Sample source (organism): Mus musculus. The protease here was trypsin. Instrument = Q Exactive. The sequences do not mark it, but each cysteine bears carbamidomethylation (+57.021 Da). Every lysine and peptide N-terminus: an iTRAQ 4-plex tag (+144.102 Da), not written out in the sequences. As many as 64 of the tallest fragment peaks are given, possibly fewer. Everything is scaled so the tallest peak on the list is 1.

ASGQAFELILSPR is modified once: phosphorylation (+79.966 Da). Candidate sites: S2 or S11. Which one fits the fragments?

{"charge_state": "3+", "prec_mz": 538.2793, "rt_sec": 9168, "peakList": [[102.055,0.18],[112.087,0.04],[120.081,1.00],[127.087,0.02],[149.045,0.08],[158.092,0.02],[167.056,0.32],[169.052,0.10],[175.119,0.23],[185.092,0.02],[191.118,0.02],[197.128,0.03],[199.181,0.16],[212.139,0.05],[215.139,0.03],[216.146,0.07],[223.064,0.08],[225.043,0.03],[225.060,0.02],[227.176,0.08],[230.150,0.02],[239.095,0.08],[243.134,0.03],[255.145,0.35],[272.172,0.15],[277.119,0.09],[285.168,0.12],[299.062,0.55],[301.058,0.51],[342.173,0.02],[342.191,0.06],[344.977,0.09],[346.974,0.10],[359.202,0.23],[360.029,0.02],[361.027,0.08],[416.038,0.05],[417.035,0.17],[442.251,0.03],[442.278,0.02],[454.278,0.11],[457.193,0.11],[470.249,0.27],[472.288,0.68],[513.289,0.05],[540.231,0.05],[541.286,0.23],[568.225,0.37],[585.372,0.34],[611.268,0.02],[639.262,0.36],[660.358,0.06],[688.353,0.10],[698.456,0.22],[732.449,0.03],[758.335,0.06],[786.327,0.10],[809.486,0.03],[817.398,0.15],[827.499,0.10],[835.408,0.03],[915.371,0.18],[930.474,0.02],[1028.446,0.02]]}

Site assignment: S2 (AS[Phospho]GQAFELILSPR). Localization to S2 is in line with y4 at 472.288, b4 at 568.225 and b5 at 639.262; localization to S11 is not.

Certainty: firm, 99%
Peak assignments: 102.055 -> immonium E | 112.087 -> immonium R-NH3 | 120.081 -> immonium F | 158.092 -> y1-NH3 | 175.119 -> y1 | 185.092 -> int(SP) | 199.181 -> int(LI-CO) | 215.139 -> int(EL-CO) | 216.146 -> b1 | 227.176 -> int(LI) | 243.134 -> int(EL) | 255.145 -> y2-NH3 | 272.172 -> y2 | 277.119 -> int(FE) | 285.168 -> b2-H3PO4 | 342.173 -> y3-NH3 | 342.191 -> b3-H3PO4 | 359.202 -> y3 | 454.278 -> y4-H2O | 470.249 -> b4-H3PO4 | 472.288 -> y4 | 540.231 -> a4 | 541.286 -> b5-H3PO4 | 568.225 -> b4 | 585.372 -> y5 | 611.268 -> a5 | 639.262 -> b5 | 688.353 -> b6-H3PO4 | 698.456 -> y6 | 758.335 -> a6 | 786.327 -> b6 | 809.486 -> y7-H2O | 817.398 -> b7-H3PO4 | 827.499 -> y7 | 915.371 -> b7 | 930.474 -> b8-H3PO4